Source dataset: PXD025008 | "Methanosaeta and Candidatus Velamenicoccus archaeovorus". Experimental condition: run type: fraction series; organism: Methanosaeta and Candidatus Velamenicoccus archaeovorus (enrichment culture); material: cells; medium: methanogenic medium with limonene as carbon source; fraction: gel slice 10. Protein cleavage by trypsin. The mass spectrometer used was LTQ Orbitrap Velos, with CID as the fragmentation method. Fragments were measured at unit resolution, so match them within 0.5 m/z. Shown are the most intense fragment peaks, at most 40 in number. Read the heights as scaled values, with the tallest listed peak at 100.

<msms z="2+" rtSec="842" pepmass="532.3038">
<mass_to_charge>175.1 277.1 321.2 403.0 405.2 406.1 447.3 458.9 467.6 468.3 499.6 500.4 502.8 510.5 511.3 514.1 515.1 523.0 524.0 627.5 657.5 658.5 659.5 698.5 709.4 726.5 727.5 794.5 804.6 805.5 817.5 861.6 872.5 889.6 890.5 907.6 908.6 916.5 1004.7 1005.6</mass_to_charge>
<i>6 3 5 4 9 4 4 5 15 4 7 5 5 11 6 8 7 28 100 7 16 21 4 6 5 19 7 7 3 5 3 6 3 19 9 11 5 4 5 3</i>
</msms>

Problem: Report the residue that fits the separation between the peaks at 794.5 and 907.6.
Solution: That is a gap of 113.1, so it matches leucine or isoleucine (L/I) (residue mass 113.1).

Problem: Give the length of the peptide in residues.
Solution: Peptide length = 8 residues.

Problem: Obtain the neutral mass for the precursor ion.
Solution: 1062.593 Da, from (m/z − 1.00728) × 2.

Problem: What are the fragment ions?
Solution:
175.1	y1 +R
794.5	y6
907.6	y7 +L
627.5	b5
726.5	b6 +V
889.6	b7 +Y
321.2	y2-17
709.4	b6-17
872.5	b7-17
698.5	a6
861.6	a7
523.0	parent-18^2+
727.5	b6 iso1
908.6	y7 iso1

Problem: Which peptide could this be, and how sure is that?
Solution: RLQTQVYR (very high, 99%)

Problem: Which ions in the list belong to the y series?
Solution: y1, y6 and y7.

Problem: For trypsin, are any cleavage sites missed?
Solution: Cleavage was missed after R1, for a total of 1.

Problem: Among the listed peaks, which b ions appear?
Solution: b5, b6 and b7.

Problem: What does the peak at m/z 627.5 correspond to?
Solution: The ion observed at m/z 627.5 is b5. It represents the first 5 residues (RLQTQ), charge 1+.